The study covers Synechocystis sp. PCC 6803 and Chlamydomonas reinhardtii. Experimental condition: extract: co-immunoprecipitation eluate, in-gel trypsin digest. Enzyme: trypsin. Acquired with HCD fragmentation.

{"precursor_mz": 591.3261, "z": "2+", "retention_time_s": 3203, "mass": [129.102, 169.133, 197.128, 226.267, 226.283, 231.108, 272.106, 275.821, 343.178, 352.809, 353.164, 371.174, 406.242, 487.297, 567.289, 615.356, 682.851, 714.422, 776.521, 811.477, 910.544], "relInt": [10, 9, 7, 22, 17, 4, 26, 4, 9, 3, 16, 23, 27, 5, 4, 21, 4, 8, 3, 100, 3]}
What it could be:
  C[+39.9949]KVPVQQALR (75%)
  something else (25%)
Labelled peaks:
ion	m/z
int(VP-CO)	169.133
int(VP)	197.128
b2	272.106
a3	343.178
b3-H2O	353.164
b3	371.174
y7(2+)	406.242
y4	487.297
b5	567.289
y5	615.356
y6	714.422
y7	811.477
y8	910.544